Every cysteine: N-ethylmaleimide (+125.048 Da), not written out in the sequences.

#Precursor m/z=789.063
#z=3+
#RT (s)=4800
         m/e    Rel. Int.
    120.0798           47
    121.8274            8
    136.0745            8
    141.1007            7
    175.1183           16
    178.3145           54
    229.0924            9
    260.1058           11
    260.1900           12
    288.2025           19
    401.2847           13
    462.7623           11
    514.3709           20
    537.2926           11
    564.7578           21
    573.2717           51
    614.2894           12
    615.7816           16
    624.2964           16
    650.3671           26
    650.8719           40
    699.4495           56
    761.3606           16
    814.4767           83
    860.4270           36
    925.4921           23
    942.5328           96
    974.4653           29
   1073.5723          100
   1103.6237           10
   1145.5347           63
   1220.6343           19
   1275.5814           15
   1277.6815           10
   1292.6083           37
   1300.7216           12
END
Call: IEAHYFVNNGFMQDGQLLLR
Probability: 99%
Alternative assignments: none found
Modifications: none; Elemental formula: C107H161N29O30S; Calculated monoisotopic mass: 2364.1685 Da
Fragment matches: 1073.5723: y9, 942.5328: y8, 814.4767: y7, 1145.5347: b10, 699.4495: y6, 573.2717: b10 2+, 120.0798: imm(F), 1292.6083: b11, 860.4270: b7, 974.4653: b8, 564.7578: b10-NH3 2+, 514.3709: y4, 288.2025: y2, 1220.6343: y10, 175.1183: y1, 761.3606: b6, 1275.5814: b11-NH3, 401.2847: y3, 614.2894: b5, 462.7623: y8-H2O 2+, 260.1058: MQ internal, 537.2926: y9 2+, 229.0924: NN internal, 136.0745: imm(Y)

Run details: Organisms in this study: Yarrowia lipolytica and Rhodotorula toruloides. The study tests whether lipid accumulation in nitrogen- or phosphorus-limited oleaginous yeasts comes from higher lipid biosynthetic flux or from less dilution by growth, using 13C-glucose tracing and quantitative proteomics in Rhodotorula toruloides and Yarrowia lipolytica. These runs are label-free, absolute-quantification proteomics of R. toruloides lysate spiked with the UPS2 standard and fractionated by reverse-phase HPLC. Conditions of this sample: strain: IFO0880; material: cells; method: label-free data-dependent acquisition, Orbitrap Fusion Lumos. The peptides result from digestion with trypsin. Fragmentation technique: HCD.